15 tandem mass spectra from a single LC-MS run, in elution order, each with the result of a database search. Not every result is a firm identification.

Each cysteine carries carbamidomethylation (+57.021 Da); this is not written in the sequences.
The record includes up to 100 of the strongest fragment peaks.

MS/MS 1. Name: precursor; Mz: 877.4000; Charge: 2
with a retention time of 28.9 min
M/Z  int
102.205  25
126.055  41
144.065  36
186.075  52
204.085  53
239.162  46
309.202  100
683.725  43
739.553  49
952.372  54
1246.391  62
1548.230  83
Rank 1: no reliable match

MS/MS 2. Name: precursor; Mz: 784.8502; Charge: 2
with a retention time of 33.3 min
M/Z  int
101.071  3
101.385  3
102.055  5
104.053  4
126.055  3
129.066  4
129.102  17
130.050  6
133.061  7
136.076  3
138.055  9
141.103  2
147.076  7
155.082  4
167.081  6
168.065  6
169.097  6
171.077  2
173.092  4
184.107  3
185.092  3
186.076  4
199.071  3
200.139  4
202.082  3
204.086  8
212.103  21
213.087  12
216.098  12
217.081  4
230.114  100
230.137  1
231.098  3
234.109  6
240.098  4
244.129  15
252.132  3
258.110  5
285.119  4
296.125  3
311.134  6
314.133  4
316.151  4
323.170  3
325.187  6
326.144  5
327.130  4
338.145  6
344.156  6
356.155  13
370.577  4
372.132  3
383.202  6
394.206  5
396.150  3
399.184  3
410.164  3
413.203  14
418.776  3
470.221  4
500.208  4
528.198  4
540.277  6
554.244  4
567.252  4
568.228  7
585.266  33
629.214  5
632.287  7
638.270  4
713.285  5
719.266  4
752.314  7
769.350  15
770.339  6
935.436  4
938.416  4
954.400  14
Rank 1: TNPNLSGQGDPGSNPN
Estimated confidence: strong, 90%
Residues the ladder does not order: T1-N2, P3-L5, S6-D10, P11-S13
Labelled peaks: 230.114 = y2, 585.266 = y6, 212.103 = y2-H2O, 356.155 = PGSN internal, 213.087 = y2-NH3, 216.098 = b2, 133.061 = y1, 540.277 = b5, 325.187 = PNL internal, 344.156 = y3, 326.144 = y3-H2O, 567.252 = y6-H2O, 327.130 = y3-NH3, 199.071 = b2-NH3, 410.164 = b4-NH3, 101.071 = Q immonium, 296.125 = b3-NH3

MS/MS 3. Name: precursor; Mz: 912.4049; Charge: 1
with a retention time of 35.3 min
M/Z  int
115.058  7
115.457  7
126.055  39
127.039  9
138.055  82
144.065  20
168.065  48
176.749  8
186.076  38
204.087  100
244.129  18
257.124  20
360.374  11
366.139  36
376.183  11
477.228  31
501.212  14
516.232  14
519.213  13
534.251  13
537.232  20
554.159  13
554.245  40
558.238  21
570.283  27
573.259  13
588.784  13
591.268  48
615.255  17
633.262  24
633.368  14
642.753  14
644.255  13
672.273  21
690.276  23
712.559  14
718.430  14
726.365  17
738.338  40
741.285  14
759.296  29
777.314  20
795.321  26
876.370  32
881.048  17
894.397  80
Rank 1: SSFGGTGGGSV
Estimated confidence: very strong, 98%
Residues the ladder does not order: G7-S10
Labelled peaks: 894.397 = prec-H2O, 591.268 = y8, 738.338 = y9, 477.228 = y6, 795.321 = b10, 633.262 = b8-H2O, 690.276 = b9-H2O, 537.232 = b6, 777.314 = b10-H2O, 244.129 = y3-H2O, 516.232 = y7-H2O, 519.213 = b6-H2O, 534.251 = y7, 573.259 = y8-H2O, 376.183 = y5

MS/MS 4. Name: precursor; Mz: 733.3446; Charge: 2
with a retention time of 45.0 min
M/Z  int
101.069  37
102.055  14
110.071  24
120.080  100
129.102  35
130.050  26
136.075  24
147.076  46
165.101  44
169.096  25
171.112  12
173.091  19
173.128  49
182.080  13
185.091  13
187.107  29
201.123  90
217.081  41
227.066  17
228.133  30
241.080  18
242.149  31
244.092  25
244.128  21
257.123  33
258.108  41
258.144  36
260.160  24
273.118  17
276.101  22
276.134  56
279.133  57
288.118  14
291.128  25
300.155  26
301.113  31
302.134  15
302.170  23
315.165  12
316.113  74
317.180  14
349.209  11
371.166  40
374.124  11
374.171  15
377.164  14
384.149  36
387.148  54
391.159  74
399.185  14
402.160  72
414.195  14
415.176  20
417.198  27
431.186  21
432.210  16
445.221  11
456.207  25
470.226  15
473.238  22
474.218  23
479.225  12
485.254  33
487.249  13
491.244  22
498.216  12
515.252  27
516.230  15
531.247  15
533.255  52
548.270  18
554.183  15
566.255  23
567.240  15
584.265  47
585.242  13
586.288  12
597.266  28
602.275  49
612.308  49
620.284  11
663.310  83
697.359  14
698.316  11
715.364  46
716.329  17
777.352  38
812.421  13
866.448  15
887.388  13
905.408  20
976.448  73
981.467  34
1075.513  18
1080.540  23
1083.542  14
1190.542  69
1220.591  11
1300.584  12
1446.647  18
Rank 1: FQDVAQNPSNMSK
Estimated confidence: strong, 90%
Residues the ladder does not order: F1-Q2, N10-K13
Labelled peaks: 120.080 = F immonium, 663.310 = y6, 391.159 = b3, 976.448 = y9, 1190.542 = y11, 276.134 = b2, 777.352 = y7, 129.102 = y1-H2O, 566.255 = y5, 905.408 = y8, 1075.513 = y10, 414.195 = QDVA internal, 479.225 = y4, 1300.584 = y12-H2O

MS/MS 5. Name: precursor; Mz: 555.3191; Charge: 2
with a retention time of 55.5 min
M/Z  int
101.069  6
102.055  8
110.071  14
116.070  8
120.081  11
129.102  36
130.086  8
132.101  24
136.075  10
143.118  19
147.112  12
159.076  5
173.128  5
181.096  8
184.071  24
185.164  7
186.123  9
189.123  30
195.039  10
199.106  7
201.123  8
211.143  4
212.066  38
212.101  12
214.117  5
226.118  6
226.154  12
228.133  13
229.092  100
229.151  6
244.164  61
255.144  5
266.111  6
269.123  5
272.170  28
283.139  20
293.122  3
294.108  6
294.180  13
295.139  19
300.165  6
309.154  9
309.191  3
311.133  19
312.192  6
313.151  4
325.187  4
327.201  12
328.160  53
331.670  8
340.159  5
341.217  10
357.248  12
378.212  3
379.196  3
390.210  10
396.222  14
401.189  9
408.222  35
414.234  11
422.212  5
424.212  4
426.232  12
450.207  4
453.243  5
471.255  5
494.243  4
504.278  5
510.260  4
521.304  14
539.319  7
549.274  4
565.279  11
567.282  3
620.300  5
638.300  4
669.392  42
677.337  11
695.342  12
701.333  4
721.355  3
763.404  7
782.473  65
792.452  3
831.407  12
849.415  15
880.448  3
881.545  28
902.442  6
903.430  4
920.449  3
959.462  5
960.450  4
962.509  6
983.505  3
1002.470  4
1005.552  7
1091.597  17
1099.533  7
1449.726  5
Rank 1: NNVINPTLPK
Estimated confidence: strong, 95%
Residues the ladder does not order: N5-T7
Labelled peaks: 229.092 = b2, 782.473 = y7, 244.164 = y2, 328.160 = b3, 669.392 = y6, 212.066 = b2-NH3, 129.102 = y1-H2O, 881.545 = y8, 311.133 = b3-NH3, 295.139 = NPT-H2O internal, 294.180 = PTL-H2O internal, 226.154 = y2-H2O, 426.232 = INPT internal, 357.248 = y3, 327.201 = NVI internal, 147.112 = y1, 130.086 = y1-NH3, 300.165 = a3, 312.192 = PTL internal, 313.151 = NPT internal, 424.212 = b4-NH3, 325.187 = INP internal

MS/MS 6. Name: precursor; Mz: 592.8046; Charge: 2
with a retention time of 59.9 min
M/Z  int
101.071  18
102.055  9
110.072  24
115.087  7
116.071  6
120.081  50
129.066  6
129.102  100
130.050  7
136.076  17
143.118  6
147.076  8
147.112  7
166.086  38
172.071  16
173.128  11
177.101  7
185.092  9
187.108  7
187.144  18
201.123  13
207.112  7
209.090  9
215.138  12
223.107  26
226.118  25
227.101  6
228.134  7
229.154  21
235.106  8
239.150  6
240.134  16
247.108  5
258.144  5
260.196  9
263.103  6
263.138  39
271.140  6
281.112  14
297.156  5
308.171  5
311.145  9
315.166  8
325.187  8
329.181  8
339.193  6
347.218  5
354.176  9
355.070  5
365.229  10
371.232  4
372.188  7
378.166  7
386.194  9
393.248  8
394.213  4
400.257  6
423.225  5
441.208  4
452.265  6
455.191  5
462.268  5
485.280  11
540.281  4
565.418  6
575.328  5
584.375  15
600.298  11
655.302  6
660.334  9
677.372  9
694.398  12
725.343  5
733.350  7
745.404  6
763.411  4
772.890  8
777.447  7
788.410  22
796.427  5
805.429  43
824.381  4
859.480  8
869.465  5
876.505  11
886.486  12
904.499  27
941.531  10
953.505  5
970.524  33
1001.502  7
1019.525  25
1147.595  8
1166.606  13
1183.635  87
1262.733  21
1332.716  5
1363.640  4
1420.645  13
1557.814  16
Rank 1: KVHSPQQVDF
Estimated confidence: strong, 95%
Residues the ladder does not order: K1-H3, P5-Q6
Labelled peaks: 120.081 = F immonium, 805.429 = b7, 166.086 = y1, 904.499 = b8, 1019.525 = b9, 110.072 = H immonium, 788.410 = b7-NH3, 101.071 = Q immonium, 281.112 = y2, 886.486 = b8-H2O, 876.505 = a8, 365.229 = b3, 677.372 = b6, 354.176 = PQQ internal, 733.350 = y6, 452.265 = b4, 339.193 = b6²⁺, 263.103 = y2-H2O, 347.218 = b3-H2O, 394.213 = b7-H2O²⁺, 441.208 = SPQQ internal

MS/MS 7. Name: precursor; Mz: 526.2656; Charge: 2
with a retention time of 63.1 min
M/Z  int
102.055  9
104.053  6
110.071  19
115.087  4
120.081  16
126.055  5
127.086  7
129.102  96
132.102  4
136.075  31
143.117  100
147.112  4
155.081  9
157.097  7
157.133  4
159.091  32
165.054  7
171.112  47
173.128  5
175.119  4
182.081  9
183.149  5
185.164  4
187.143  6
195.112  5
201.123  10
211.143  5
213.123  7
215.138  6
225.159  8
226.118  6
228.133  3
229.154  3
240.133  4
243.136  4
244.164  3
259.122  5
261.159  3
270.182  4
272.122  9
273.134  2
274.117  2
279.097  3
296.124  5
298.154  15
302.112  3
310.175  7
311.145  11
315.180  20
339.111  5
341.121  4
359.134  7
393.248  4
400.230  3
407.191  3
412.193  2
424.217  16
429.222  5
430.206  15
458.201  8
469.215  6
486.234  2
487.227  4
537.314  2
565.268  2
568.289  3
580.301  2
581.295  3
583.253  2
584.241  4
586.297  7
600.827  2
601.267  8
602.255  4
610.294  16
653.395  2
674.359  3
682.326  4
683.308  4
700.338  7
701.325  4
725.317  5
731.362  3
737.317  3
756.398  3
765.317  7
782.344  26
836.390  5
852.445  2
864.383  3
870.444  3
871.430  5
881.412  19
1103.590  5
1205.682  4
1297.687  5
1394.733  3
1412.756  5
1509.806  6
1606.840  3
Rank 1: GIVGDWKNY
Estimated confidence: very strong, 99%
Residues the ladder does not order: G1-I2
Labelled peaks: 143.117 = a2, 171.112 = b2, 159.091 = W immonium, 136.075 = Y immonium, 782.344 = y6, 881.412 = y7, 424.217 = y3, 610.294 = y4, 430.206 = DWK internal, 272.122 = VGD internal, 182.081 = y1, 458.201 = VGDW internal, 765.317 = y6-NH3, 359.134 = GDW internal, 725.317 = y5, 429.222 = WKN internal, 296.124 = y2, 487.227 = GDWK internal, 270.182 = b3, 279.097 = y2-NH3, 864.383 = y7-NH3, 870.444 = b8, 407.191 = y3-NH3, 756.398 = b7

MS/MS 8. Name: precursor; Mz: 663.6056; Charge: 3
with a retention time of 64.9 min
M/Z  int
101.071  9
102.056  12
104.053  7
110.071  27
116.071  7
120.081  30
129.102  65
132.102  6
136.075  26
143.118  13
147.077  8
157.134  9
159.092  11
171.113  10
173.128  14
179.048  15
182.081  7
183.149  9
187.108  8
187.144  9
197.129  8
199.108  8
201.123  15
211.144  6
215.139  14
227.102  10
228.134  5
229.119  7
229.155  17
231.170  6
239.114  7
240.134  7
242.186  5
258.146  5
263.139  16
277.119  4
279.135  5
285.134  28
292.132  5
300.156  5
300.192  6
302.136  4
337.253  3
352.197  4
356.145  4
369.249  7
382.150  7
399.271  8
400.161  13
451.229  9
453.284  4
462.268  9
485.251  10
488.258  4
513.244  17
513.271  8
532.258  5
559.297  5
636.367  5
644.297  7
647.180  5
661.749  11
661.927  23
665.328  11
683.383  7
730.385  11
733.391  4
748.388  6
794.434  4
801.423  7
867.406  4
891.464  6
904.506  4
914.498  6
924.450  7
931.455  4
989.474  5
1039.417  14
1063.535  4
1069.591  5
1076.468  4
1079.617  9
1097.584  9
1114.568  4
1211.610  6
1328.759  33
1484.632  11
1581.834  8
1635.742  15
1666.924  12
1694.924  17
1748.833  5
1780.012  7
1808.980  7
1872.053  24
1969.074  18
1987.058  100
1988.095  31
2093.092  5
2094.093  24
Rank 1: no reliable match

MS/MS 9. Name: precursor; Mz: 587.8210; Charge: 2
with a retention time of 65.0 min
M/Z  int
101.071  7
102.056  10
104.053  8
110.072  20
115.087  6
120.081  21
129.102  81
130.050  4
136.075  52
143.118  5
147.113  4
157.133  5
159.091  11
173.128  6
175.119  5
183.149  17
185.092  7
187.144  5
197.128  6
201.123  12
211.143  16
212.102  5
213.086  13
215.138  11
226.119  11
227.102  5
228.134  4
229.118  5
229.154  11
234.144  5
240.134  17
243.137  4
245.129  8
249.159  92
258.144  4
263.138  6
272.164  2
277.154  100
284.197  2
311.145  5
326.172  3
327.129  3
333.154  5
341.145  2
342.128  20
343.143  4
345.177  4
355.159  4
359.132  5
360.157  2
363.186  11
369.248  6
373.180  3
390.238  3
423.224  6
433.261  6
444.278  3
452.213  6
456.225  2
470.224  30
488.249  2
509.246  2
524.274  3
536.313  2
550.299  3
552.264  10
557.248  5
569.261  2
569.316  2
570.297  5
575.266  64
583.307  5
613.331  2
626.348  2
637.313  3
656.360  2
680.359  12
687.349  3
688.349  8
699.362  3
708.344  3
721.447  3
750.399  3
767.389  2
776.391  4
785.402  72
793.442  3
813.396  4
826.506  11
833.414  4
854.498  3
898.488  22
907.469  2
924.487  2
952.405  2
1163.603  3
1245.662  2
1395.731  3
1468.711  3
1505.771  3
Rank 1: IYIPLPDEKS
Estimated confidence: very strong, 98%
Residues the ladder does not order: I1-Y2, P6-D7, K9-S10
Labelled peaks: 277.154 = b2, 249.159 = a2, 785.402 = y7, 575.266 = y5, 136.075 = Y immonium, 470.224 = PDEK internal, 898.488 = y8, 342.128 = PDE internal, 240.134 = EK-H2O internal, 183.149 = IP-CO internal, 211.143 = IP internal, 213.086 = PD internal, 680.359 = PLPDEK internal, 363.186 = y3, 102.056 = E immonium, 552.264 = PLPDE internal, 688.349 = y6, 185.092 = PD-CO internal, 423.224 = PLPD internal, 234.144 = y2, 345.177 = y3-H2O, 258.144 = EK internal, 390.238 = b3, 326.172 = LPD internal, 767.389 = y7-H2O

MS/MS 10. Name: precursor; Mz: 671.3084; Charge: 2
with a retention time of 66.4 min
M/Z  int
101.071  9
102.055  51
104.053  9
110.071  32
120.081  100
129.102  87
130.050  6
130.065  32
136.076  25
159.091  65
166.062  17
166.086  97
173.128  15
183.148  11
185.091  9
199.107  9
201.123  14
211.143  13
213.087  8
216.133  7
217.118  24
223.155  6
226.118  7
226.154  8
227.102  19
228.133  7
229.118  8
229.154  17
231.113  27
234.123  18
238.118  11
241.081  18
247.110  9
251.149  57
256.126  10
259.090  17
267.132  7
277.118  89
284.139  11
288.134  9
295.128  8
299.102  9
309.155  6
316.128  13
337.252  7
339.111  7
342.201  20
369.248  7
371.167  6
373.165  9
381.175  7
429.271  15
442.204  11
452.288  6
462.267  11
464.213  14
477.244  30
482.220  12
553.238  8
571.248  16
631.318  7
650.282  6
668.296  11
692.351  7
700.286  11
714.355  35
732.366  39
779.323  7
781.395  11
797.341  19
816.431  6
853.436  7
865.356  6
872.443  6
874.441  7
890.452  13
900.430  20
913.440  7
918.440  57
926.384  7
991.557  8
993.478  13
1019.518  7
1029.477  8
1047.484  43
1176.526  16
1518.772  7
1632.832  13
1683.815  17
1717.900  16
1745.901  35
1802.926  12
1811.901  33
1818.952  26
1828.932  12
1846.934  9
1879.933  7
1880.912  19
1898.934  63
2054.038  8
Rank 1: IHPEPGTWEEF
Estimated confidence: very strong, 99%
Residues the ladder does not order: I1-H2, P3-E4, P5-G6
Labelled peaks: 120.081 = F immonium, 166.086 = y1, 277.118 = y2-H2O, 159.091 = W immonium, 918.440 = b8, 251.149 = b2, 102.055 = E immonium, 1047.484 = b9, 732.366 = b7, 714.355 = b7-H2O, 110.071 = H immonium, 477.244 = b4, 900.430 = b8-H2O, 1176.526 = b10, 571.248 = PGTWE internal, 890.452 = a8, 482.220 = PEPGT internal, 442.204 = PGTW internal, 238.118 = PGT-H2O internal, 256.126 = PGT internal, 295.128 = y2, 1029.477 = b9-H2O, 631.318 = b6, 381.175 = PEPG internal, 223.155 = a2

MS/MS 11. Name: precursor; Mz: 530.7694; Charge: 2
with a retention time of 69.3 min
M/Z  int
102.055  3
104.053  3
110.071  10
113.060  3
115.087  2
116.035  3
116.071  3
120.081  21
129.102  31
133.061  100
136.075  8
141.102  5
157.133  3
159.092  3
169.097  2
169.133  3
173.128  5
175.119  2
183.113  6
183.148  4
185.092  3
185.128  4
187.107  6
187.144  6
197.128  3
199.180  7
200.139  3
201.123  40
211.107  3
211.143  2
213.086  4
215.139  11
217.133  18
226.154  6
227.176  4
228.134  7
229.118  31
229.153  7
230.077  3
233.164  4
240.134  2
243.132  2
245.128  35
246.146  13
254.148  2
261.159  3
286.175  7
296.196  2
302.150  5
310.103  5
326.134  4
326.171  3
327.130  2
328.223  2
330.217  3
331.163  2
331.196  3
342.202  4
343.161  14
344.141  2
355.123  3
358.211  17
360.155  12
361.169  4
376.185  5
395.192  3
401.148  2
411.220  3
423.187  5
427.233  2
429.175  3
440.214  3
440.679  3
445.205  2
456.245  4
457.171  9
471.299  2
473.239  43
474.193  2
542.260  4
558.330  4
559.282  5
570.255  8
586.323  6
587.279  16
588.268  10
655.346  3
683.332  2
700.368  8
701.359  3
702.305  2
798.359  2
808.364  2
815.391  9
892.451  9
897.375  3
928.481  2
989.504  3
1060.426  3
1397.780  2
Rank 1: INDPFIDLN
Estimated confidence: very strong, 98%
Residues the ladder does not order: I1-N2
Labelled peaks: 133.061 = y1, 473.239 = DPFI internal, 229.118 = y2-NH3, 120.081 = F immonium, 358.211 = PFI internal, 587.279 = b5, 343.161 = b3, 246.146 = y2, 360.155 = DPF internal, 815.391 = b7, 700.368 = b6, 570.255 = b5-NH3, 228.134 = b2, 586.323 = PFIDL internal, 376.185 = FID internal, 423.187 = b4-NH3, 326.134 = b3-NH3, 361.169 = y3, 342.202 = IDL internal, 456.245 = y4-H2O, 211.107 = b2-NH3, 701.359 = y6-NH3, 116.035 = y1-NH3, 440.214 = b4, 200.139 = a2, 344.141 = y3-NH3, 327.130 = NDP internal, 798.359 = b7-NH3, 683.332 = b6-NH3, 928.481 = b8

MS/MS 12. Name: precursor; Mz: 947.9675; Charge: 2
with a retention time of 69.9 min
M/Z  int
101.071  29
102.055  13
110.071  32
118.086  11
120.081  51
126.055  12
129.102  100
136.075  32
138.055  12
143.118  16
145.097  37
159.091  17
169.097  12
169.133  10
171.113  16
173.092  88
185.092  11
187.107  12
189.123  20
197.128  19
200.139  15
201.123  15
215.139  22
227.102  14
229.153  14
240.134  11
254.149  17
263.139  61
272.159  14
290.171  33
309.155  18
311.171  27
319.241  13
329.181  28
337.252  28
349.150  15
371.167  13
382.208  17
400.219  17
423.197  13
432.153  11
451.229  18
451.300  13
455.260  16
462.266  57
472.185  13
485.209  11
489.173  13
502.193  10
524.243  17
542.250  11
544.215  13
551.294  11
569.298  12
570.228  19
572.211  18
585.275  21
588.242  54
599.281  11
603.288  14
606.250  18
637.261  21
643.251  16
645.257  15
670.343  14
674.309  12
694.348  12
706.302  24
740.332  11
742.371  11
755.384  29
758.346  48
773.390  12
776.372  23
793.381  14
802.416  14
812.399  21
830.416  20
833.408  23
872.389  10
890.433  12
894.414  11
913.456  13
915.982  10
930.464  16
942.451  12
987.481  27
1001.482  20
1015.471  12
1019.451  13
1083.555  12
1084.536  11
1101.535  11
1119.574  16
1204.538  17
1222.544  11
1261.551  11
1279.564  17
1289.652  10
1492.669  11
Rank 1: GSM(ox)GTGVGLGGFGGAGVGGITAV
Estimated confidence: strong, 90%
Residues the ladder does not order: G1-V7, G8-L9, G10-A15, V17-G19
Labelled peaks: 588.242 = b7-H2O, 120.081 = F immonium, 758.346 = b9-H2O, 290.171 = y3, 329.181 = GGIT internal, 776.372 = b9, 189.123 = y2, 606.250 = b7, 1279.564 = b16, 1204.538 = b15-H2O, 1119.574 = y14, 171.113 = y2-H2O, 645.257 = b8-H2O, 272.159 = y3-H2O, 489.173 = b6-H2O, 1019.451 = b12-H2O, 542.250 = b7-CH4SO, 432.153 = b5-H2O, 1492.669 = b19, 118.086 = y1, 1222.544 = b15, 1261.551 = b16-H2O, 872.389 = b11-H2O

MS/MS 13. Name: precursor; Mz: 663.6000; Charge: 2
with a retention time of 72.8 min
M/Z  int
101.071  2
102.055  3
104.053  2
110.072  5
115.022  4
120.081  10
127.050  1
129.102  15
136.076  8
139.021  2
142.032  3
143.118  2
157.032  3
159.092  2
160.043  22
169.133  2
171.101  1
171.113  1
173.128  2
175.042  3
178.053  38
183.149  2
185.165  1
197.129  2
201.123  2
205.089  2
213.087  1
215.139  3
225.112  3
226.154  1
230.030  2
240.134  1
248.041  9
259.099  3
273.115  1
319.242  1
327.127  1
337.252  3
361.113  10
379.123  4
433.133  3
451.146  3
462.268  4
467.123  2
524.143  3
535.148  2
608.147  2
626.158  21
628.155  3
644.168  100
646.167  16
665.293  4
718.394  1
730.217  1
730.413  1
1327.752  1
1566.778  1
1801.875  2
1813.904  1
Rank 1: no peptide assigned

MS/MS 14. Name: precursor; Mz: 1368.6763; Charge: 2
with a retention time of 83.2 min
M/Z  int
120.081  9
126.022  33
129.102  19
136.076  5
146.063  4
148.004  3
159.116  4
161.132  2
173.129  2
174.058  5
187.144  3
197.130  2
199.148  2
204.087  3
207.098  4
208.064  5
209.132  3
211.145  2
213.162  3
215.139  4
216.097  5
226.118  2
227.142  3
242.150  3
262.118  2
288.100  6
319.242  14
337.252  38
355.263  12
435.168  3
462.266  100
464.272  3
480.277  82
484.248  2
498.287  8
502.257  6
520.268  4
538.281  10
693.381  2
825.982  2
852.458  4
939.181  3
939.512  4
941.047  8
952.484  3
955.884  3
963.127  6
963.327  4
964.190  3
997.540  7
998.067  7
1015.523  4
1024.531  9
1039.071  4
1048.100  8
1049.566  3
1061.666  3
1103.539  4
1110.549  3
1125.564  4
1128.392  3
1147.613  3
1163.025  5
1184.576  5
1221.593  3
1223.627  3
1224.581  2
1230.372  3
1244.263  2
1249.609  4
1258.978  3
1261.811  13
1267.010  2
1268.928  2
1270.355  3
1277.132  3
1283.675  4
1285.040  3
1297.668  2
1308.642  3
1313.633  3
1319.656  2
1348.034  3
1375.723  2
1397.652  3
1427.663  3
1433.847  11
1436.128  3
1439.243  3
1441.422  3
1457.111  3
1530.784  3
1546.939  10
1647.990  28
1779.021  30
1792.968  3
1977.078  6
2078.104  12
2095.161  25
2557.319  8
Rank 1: no reliable match

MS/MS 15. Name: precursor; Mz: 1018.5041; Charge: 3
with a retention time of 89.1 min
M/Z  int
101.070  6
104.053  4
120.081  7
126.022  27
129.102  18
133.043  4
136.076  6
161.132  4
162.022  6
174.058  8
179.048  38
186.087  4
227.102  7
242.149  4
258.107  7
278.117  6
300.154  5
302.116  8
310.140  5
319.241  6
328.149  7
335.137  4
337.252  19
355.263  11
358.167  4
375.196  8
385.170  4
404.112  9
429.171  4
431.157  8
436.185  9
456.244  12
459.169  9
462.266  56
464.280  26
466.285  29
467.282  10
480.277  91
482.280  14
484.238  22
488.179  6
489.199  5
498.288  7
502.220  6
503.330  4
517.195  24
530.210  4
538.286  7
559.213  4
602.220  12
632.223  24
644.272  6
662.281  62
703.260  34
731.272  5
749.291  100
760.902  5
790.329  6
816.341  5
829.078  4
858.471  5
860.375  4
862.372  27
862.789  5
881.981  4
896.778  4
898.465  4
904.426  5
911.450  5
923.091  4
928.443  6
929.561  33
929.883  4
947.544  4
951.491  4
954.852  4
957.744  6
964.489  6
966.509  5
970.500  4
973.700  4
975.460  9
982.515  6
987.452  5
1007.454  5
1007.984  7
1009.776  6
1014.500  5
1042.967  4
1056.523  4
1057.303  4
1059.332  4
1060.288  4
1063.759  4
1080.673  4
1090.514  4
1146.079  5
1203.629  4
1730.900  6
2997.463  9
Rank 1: no confident match

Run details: Biological source: Mus musculus. Data were acquired on peptides that had not been treated with a protease. Data acquired on Q Exactive.